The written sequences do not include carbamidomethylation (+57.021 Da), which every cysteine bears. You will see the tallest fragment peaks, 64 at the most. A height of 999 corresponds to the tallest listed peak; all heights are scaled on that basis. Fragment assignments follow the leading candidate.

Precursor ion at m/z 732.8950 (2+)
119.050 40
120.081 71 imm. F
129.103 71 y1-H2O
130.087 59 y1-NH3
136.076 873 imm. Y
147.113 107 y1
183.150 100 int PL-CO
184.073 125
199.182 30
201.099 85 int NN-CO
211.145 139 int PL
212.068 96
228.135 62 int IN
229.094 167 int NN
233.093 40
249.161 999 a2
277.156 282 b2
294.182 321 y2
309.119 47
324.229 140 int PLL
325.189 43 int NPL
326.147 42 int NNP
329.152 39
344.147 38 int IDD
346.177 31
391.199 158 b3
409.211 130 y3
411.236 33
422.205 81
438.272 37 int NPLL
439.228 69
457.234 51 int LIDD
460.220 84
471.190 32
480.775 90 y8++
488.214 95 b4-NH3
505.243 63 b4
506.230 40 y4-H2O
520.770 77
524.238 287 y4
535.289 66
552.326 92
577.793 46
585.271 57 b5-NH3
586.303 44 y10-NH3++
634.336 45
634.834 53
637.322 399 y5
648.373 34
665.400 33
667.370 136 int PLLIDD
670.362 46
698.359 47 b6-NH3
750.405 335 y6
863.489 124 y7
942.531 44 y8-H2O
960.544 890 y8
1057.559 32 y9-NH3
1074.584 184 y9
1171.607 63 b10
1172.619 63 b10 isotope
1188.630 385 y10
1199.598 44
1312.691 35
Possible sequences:
* YINNPLLIDDFK, confident
Intensity explained: 85% | Bonds covered: 10 of 11 | Protein: Tubulin polyglutamylase TTLL5 (TTLL5, Q6EMB2) | Protein positions: 210-221 | Species: Homo sapiens | Precursor neutral mass: 1463.775 Da

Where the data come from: Material from Homo sapiens was analysed. The protein sample was treated with trypsin for digestion. Fragmentation mode: HCD.